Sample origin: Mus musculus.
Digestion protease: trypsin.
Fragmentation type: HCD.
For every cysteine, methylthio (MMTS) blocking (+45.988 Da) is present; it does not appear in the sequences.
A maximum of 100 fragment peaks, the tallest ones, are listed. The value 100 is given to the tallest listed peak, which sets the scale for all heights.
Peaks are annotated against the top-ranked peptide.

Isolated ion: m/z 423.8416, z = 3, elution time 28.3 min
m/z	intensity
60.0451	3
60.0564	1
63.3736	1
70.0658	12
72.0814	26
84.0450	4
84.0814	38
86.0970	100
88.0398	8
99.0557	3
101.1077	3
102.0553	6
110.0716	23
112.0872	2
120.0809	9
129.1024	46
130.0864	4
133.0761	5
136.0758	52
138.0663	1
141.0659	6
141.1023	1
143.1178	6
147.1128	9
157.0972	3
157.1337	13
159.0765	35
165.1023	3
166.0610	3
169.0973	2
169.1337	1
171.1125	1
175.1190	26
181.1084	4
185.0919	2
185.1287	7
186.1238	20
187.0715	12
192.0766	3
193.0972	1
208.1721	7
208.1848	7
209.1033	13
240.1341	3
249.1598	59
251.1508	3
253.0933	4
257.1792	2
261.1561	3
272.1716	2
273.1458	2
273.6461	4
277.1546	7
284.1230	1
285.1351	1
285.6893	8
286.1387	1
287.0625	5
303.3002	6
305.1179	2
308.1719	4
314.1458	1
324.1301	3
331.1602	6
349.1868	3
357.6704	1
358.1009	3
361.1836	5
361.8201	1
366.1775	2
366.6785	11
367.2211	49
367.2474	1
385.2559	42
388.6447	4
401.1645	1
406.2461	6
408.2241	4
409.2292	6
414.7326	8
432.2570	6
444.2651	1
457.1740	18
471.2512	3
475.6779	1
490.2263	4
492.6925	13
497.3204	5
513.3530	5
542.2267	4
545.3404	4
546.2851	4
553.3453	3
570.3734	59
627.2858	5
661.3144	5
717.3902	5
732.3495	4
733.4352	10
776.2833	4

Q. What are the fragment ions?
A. y1 175.12 | y3 361.18 | y4 490.23 | y5 627.29 | y5^2+ 314.15 | y6 776.28 | y6^2+ 388.64 | y7^2+ 457.17 | y8^2+ 492.69 | y9^2+ 542.23 | y9^3+ 361.82 | b2 187.07 | b3 286.14 | a1 88.04 | a2 159.08 | imm. V 72.08 | imm. E-18 84.05 | imm. E 102.06 | imm. H 110.07 | imm. R-17 112.09

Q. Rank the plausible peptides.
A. DAVAHCHEADR [0.99]
Another precursor seems to contribute: LYGKPIR (2+, m/z 423.76): b2 277.15 | y3 385.26 | y4 513.35 | y5 570.37 | y6 733.44